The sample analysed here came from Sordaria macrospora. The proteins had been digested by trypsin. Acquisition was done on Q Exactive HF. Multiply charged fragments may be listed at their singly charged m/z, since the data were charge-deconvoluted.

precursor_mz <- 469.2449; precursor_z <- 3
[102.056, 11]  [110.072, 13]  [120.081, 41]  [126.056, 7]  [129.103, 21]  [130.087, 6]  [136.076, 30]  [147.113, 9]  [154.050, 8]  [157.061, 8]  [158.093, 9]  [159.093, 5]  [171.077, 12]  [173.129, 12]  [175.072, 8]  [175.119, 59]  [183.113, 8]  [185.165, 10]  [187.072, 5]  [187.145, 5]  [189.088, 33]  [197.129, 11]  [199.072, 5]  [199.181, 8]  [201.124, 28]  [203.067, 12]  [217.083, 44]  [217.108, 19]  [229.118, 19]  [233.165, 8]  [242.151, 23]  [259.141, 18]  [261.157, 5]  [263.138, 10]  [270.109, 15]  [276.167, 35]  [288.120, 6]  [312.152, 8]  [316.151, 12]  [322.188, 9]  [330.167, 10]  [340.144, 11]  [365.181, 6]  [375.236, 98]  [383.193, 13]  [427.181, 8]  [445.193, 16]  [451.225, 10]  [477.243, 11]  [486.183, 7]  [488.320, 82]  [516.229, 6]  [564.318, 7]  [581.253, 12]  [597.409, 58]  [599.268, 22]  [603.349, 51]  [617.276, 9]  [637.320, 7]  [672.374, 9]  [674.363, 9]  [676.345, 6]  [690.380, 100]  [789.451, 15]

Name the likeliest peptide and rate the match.
SELDATVSDIVTR
Confidence in the match: very high, 99%

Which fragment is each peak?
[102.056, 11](Imm-E)  [110.072, 13](?)  [120.081, 41](?)  [126.056, 7](?)  [129.103, 21](?)  [130.087, 6](?)  [136.076, 30](?)  [147.113, 9](?)  [154.050, 8](?)  [157.061, 8](?)  [158.093, 9](y1-NH3)  [159.093, 5](?)  [171.077, 12](?)  [173.129, 12](internal-TV-CO)  [175.072, 8](internal-SD-CO)  [175.119, 59](y1)  [183.113, 8](internal-TV-H2O)  [185.165, 10](?)  [187.072, 5](internal-DA)  [187.145, 5](?)  [189.088, 33](a2)  [197.129, 11](?)  [199.072, 5](b2-H2O)  [199.181, 8](?)  [201.124, 28](internal-TV)  [203.067, 12](internal-SD)  [217.083, 44](b2)  [217.108, 19](?)  [229.118, 19](internal-LD)  [233.165, 8](?)  [242.151, 23](?)  [259.141, 18](y2-NH3)  [261.157, 5](?)  [263.138, 10](?)  [270.109, 15](internal-DAT-H2O)  [276.167, 35](y2)  [288.120, 6](internal-DAT)  [312.152, 8](?)  [316.151, 12](internal-SDI)  [322.188, 9](?)  [330.167, 10](b3)  [340.144, 11](?)  [365.181, 6](?)  [375.236, 98](y3)  [383.193, 13](?)  [427.181, 8](b4-H2O)  [445.193, 16](b4)  [451.225, 10](?)  [477.243, 11](?)  [486.183, 7](?)  [488.320, 82](y4)  [516.229, 6](b5)  [564.318, 7](?)  [581.253, 12](?)  [597.409, 58](?)  [599.268, 22](b6-H2O)  [603.349, 51](y5)  [617.276, 9](b6)  [637.320, 7](?)  [672.374, 9](y6-H2O)  [674.363, 9](?)  [676.345, 6](?)  [690.380, 100](y6)  [789.451, 15](y7)

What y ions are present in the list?
y1, y2, y3, y4, y5, y6 and y7.

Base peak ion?
Assignment for m/z 690.380: y6, i.e. the last 6 residues (SDIVTR), charge 1+.